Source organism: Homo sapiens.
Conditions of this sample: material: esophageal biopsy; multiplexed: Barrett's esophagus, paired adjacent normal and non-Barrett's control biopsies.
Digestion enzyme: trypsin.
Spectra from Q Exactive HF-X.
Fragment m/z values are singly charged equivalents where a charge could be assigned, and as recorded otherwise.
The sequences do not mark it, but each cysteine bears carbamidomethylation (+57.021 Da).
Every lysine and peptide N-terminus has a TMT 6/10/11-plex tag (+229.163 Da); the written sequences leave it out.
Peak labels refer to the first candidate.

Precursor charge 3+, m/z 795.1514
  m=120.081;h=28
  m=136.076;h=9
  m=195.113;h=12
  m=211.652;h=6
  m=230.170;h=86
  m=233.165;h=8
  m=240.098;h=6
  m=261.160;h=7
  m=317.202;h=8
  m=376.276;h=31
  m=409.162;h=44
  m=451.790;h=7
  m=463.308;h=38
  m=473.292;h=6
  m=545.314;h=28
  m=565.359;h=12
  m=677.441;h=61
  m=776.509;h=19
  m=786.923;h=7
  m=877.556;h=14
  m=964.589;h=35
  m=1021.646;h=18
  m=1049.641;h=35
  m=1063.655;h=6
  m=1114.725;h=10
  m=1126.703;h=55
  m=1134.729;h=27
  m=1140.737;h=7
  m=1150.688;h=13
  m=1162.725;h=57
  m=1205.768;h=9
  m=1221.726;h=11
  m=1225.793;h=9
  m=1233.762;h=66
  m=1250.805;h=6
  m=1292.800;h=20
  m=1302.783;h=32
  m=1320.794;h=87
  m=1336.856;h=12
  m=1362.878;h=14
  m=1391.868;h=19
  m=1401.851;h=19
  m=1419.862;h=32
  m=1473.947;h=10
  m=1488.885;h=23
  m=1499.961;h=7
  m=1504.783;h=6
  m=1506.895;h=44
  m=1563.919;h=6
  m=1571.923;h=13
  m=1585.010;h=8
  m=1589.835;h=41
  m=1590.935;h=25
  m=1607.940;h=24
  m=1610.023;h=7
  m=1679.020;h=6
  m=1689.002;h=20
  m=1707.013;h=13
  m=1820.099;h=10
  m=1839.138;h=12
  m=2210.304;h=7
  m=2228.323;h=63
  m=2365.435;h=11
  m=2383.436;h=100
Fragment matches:
ion	m/z
precursor	2383.44
b8	1320.79
cleaved tag	230.17
b7	1233.76
y4	677.44
b6	1162.73
b10	1506.90
y2	463.31
b5	1049.64
y7	964.59
b8-H2O	1302.78
b9	1419.86
y1	376.28
b3	545.31
immonium F	120.08
a6	1134.73
b11	1607.94
b10-H2O	1488.89
a8	1292.80
b12-H2O	1689.00
y5	776.51
b9-H2O	1401.85
a9	1391.87
a5	1021.65
y6	877.56
b12	1707.01
y9	1150.69
y13	1839.14
y10	1221.73
b13	1820.10
a7	1205.77
b1	317.20
int. FL-CO	233.17
b4²⁺	451.79
int. FL	261.16
a12	1679.02
int. DK	473.29
y8	1063.66
Sequences that fit:
1. SLDKFLASVSTVLTSK (prob. 99%)
Calculated monoisotopic mass: 2382.4342 Da | Error: -0.8 ppm | Bonds covered: 14 of 15 | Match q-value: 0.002 | Protein: Hemoglobin subunit alpha (HBA1, P69905) | Residues: 125-140 | Order not fixed by the main ion series: L2-D3